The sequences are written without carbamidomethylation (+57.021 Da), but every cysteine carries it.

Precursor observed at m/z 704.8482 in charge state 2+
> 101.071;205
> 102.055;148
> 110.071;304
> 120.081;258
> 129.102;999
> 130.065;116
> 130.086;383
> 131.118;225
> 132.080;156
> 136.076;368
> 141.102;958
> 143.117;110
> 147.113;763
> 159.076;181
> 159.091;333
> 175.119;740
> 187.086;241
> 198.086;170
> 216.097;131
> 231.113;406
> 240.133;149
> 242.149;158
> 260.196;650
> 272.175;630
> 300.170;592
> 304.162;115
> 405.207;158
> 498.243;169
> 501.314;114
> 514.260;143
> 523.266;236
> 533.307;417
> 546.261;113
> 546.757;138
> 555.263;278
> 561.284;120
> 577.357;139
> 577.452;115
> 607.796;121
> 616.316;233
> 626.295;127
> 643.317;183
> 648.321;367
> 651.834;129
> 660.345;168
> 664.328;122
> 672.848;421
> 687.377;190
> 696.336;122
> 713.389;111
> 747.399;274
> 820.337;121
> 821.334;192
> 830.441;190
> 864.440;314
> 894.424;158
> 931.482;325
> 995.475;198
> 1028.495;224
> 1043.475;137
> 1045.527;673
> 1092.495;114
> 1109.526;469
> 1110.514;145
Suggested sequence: LWNTM[Oxidation]VDKTER
Match confidence: 99%
Chemical formula: C60H97N17O20S | Calculated monoisotopic mass: 1407.6816 Da | Explained intensity: 41% | Backbone bonds with an ion: 9 of 10 | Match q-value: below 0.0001 | Taxon: Phaeodactylum tricornutum
Explained peaks:
ion	m/z
immonium E	102.055
immonium W	159.091
y1	175.119
a2	272.175
b2	300.170
y2	304.162
y3	405.207
y8 2+	498.243
y9-CH4SO 2+	523.266
y4	533.307
y9-H2O 2+	546.261
y9-NH3 2+	546.757
y9 2+	555.263
y5	648.321
prec-CH4SO 2+	672.848
prec-NH3 2+	696.336
y6	747.399
y7	894.424
y8-CH4SO	931.482
y8	995.475
y9-CH4SO	1045.527
y9-NH3	1092.495
y9	1109.526

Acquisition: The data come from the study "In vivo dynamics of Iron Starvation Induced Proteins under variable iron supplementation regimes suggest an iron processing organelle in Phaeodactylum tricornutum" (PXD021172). Sample organism: Phaeodactylum tricornutum. The proteins underwent trypsin digestion. Data were collected on Q Exactive Plus.